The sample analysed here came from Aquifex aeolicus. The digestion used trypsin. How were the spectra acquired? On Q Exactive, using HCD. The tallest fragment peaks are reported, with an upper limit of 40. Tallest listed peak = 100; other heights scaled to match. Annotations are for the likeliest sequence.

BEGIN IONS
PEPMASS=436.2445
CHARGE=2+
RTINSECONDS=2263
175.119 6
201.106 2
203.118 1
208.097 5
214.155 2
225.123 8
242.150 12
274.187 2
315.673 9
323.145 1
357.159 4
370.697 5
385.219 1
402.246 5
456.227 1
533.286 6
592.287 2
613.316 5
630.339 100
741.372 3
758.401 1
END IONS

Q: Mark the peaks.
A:
- 175.12: y1
- 274.19: y2
- 402.25: y3
- 533.29: y4
- 630.34: y5
- 315.67: y5²⁺
- 758.40: y6
- 242.15: b2
- 385.22: y3-NH3
- 613.32: y5-NH3
- 741.37: y6-NH3
- 225.12: b2-NH3
- 214.16: a2
- 357.16: int QPM
- 456.23: int PMQV

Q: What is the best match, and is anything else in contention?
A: IQPMQVR
P(correct): 0.99

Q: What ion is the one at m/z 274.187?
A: The ion y2 gives the peak at m/z 274.187; it corresponds to the last 2 residues (VR), charge 1+.

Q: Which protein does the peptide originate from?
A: Rieske-I iron sulfur protein (petA, O66460), residues 52 to 58.